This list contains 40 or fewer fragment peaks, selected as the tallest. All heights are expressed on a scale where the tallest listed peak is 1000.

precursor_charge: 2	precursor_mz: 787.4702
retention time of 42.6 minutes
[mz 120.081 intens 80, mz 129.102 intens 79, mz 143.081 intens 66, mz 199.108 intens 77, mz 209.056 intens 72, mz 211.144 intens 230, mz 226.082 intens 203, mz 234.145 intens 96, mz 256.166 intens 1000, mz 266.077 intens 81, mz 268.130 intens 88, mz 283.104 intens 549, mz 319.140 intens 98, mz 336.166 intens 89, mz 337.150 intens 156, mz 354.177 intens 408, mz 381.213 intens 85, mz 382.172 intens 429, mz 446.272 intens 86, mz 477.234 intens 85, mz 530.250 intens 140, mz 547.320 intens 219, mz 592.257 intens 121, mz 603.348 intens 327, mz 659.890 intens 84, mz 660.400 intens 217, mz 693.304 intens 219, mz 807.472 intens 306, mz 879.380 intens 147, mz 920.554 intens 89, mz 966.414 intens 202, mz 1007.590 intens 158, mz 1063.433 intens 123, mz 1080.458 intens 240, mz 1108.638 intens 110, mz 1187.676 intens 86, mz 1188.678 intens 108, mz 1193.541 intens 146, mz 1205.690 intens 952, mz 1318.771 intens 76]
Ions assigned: y3 446.272; y4 547.320; y5 660.400; y6 807.472; y7 920.554; y8 1007.590; y9 1108.638; y10 1205.690; y10++ 603.348; y11 1318.771; y11++ 659.890; b2 143.081; b3 256.166; y1-H2O 129.102; y10-H2O 1187.676; int. PT 199.108; int. LP 211.144; immonium F 120.081; y10-H2O M+1 1188.678
Candidates, best first: {"AAILPTSIFLTNK[Carbamidomethyl]K": 0.75, "something unlisted": 0.25}

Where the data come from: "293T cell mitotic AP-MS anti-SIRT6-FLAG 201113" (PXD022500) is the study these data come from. The biological source of the sample is Homo sapiens. Conditions of this sample: strain: HEK293T; material: cells; treatment: paclitaxel (mitotic arrest); time: mitosis; medium: DMEM with 10% fetal bovine serum; extract: anti-FLAG immunoprecipitation, in-gel digest. The digest was prepared with trypsin. Tandem mass spectra were obtained on Q Exactive HF by means of HCD fragmentation.